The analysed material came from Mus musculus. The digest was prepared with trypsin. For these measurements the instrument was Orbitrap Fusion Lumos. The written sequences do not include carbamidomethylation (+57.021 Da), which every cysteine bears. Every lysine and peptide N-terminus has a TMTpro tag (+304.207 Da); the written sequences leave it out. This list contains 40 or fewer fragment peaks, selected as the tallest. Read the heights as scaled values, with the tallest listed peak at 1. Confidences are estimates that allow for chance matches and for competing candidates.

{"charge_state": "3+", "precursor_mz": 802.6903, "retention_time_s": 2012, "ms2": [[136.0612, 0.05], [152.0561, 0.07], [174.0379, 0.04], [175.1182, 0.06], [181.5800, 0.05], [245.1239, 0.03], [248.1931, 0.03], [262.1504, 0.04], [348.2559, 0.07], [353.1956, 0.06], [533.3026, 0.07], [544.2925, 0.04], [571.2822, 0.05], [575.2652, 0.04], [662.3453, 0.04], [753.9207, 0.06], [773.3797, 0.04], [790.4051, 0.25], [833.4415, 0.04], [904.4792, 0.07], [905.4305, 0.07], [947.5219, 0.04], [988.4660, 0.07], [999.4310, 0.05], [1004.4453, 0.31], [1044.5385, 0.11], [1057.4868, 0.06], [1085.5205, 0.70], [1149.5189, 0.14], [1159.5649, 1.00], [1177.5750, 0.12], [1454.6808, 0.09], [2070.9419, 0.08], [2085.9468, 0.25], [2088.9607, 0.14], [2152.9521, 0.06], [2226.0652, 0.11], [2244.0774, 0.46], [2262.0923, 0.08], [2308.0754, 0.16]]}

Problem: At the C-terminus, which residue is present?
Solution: It is arginine (R).

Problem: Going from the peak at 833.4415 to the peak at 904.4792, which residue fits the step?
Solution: With a residue mass of 71.0371, alanine (A) matches the gap of 71.0377.

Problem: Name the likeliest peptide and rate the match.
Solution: RDEQAAS[+79.9663]DPM[+15.9949]DQETAVSR
Probability: 0.99
Other contenders: none

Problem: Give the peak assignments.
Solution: 175.12 y1 | 245.12 y2-17 | 262.15 y2 | 353.20 b3^2 | 533.30 y5 | 575.27 y10^2 | 662.35 y6 | 773.38 y7-17 | 790.41 y7 | 833.44 b4 | 904.48 b5 | 905.43 y8 | 988.47 y9-64 | 1044.54 b7-98 | 1085.52 y10-64 | 1149.52 y10 | 1159.56 b8-98

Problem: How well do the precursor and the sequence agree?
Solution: Error in ppm: 0.0 (calculated m/z 802.6903).

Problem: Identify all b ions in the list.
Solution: b3, b4 and b5.

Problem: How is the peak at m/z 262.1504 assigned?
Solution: The ion at m/z 262.1504 is y2, corresponding to the last 2 residues (SR), charge 1+.